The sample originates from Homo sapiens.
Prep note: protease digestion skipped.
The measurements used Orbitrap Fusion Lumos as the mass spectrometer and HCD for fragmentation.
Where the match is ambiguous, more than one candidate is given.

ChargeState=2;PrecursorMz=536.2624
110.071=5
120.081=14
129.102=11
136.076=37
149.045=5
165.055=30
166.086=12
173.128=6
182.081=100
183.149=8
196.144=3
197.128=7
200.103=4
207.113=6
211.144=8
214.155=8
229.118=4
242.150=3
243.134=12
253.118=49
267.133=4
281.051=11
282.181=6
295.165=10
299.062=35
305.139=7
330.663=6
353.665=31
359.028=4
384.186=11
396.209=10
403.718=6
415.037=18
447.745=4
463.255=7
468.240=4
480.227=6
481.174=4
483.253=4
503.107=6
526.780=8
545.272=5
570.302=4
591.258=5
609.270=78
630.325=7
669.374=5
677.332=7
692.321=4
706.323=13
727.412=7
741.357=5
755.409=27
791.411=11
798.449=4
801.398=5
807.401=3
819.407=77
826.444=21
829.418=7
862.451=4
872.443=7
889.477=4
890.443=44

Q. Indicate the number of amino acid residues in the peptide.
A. Residue count: 9.

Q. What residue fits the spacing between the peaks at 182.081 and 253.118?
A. The spacing comes out at 71.037. That corresponds to alanine (A), residue mass 71.037.

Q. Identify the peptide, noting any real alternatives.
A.
#1 KM[Oxidation]GFEPLAY: high, 99%

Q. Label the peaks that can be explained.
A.
  182.08 y1
  253.12 y2
  463.26 y4
  480.23 b4
  609.27 b5
  305.14 b5^2
  706.32 b6
  353.67 b6^2
  819.41 b7
  890.44 b8
  545.27 b5-CH4SO
  591.26 b5-H2O
  755.41 b7-CH4SO
  801.40 b7-H2O
  826.44 b8-CH4SO
  791.41 a7
  862.45 a8
  183.15 internal-PL-CO
  211.14 internal-PL
  282.18 internal-PLA
  481.17 internal-M[Oxidation]GFE
  120.08 imm F
  136.08 imm Y
Apparently also in the isolation window: QLAQFVHEV, 2+, precursor 535.79. Ions: b2 242.15, y3 384.19, y4 483.25, y5 630.33, y7 829.42